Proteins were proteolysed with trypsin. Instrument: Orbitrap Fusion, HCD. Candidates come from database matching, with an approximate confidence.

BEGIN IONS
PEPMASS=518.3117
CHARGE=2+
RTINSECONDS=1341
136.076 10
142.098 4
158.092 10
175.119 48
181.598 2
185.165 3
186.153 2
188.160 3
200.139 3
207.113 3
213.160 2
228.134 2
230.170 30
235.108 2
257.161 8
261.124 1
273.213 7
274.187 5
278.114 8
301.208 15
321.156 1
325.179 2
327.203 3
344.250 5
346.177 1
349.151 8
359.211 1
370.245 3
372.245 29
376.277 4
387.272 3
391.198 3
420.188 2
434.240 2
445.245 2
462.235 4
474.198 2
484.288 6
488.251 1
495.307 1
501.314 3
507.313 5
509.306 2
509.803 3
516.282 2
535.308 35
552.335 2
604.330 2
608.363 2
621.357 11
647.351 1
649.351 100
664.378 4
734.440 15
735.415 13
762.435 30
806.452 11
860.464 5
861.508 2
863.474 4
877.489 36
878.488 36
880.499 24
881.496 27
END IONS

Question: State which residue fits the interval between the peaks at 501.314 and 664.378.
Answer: A difference of 163.064 is observed; it matches tyrosine (Y), residue mass 163.063.

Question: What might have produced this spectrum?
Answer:
- [TMT6plex]-AAYNLVR (99%)

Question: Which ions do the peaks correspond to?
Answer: 175.119 y1, 274.187 y2, 387.272 y3, 501.314 y4, 664.378 y5, 735.415 y6, 301.208 b1, 372.245 b2, 535.308 b3, 649.351 b4, 762.435 b5, 861.508 b6, 158.092 y1-NH3, 257.161 y2-NH3, 370.245 y3-NH3, 484.288 y4-NH3, 647.351 y5-NH3, 273.213 a1, 344.250 a2, 507.313 a3, 621.357 a4, 734.440 a5, 509.306 parent-H2O(2+), 509.803 parent-NH3(2+), 185.165 internal LV-CO, 200.139 internal NL-CO, 207.113 internal AY-CO, 213.160 internal LV, 228.134 internal NL, 235.108 internal AY, 278.114 internal YN, 327.203 internal NLV, 349.151 internal AYN, 391.198 internal YNL, 462.235 internal AYNL, 136.076 imm. Y, 230.170 whole tag

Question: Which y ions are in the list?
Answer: y1, y2, y3, y4, y5 and y6.

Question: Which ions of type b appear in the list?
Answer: b1, b2, b3, b4, b5 and b6.